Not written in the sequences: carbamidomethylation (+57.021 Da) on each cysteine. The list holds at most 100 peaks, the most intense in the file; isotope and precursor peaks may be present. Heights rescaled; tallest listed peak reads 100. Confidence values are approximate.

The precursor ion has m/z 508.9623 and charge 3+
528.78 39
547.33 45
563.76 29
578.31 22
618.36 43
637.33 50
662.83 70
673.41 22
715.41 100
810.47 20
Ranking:
* AGIKVFGHPASIATR, very likely, 90%
Mods: none
Monoisotopic mass: 1523.8572 Da
Share of listed intensity explained: 56%
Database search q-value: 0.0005
Order taken from the database: A1-K4, F6-G7, A10-R15
Marked peaks: 618.36 = y6, 715.41 = y7, 528.78 = y10++, 578.31 = y11++, 673.41 = b7, 810.47 = b8

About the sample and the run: The sample material stems from Arabidopsis thaliana. Sample conditions: strain: Col-0; time: 2.5 weeks growth; medium: soil, 16 hour photoperiod. enzyme=trypsin. Acquisition instrument: Q Exactive.